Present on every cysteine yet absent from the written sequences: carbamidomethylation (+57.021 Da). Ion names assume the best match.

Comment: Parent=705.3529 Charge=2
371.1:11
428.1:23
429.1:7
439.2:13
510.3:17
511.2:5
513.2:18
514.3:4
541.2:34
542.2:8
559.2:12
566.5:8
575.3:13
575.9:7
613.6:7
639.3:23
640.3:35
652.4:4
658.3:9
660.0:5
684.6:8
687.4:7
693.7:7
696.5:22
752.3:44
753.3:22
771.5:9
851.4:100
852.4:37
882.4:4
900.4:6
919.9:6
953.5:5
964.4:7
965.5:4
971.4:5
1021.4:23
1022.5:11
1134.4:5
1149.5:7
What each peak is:
439.2 y3
510.3 y4
639.3 y5
752.3 y6
851.4 y7
964.4 y8
1021.4 y9
1149.5 y10
575.3 y10(2+)
559.2 b5
658.3 b6
771.5 b7
900.4 b8
971.4 b9
1134.4 b10
371.1 b3-H2O
428.1 b4-H2O
541.2 b5-H2O
640.3 b6-H2O
882.4 b8-H2O
953.5 b9-H2O
696.5 precursor-H2O(2+)
511.2 y4 isotope
852.4 y7 isotope
965.5 y8 isotope
1022.5 y9 isotope
Hits: {"EMQGIVLEAYEK": "99%"}
Formula: C62H100N14O21S
Calculated monoisotopic mass: 1408.6908 Da
Cleavages seen: 9 of 11
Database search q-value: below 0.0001
Neutral mass: 1408.691 Da
Order not shown by the fragments: E1-M2, E11-K12

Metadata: The sample comes from Eubacterium limosum. The sample: strain: ATCC 8486; genome: CP019962.1; material: cells; treatment: gamma-butyrobetaine as growth substrate; dose: 50 mM; medium: defined anaerobic low salt medium. enzyme=trypsin. Tandem mass spectra were obtained on Orbitrap Fusion. Expect fragment mass errors of up to 0.5 m/z.